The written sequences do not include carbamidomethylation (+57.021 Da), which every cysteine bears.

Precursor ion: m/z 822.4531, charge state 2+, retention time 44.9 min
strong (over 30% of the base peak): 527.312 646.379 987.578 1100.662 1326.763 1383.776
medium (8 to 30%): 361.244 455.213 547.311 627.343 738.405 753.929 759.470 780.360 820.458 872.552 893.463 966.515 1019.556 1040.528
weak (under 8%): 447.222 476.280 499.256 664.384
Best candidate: M[Oxidation]LGPEIDLIVADITK
Reliability: very high
Mods: oxidation on M1; Calculated mass: 1642.8852 Da; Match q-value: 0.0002; Order taken from the database: M1-L2, P4-E5, I13-K15
Annotation: y3 (361.244), internal PEID (455.213), y4 (476.280), y5 (547.311), y6 (646.379), y7 (759.470), y8 (872.552), y9 (987.578), y10 (1100.662), y12 (1326.763), y13 (1383.776)

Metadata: Species sampled: Arabidopsis thaliana. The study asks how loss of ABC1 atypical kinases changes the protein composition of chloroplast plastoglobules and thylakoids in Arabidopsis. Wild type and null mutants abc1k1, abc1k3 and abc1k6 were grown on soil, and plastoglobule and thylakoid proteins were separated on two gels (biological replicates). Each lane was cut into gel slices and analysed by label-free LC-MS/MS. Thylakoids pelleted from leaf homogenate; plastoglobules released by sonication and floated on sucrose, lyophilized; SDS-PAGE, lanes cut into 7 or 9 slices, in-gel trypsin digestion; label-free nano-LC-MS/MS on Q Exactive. Recorded for this sample: strain: Col-0; time: 2.5 weeks growth; medium: soil, 16 hour photoperiod. Proteolysis: trypsin. The peptides were measured on Q Exactive.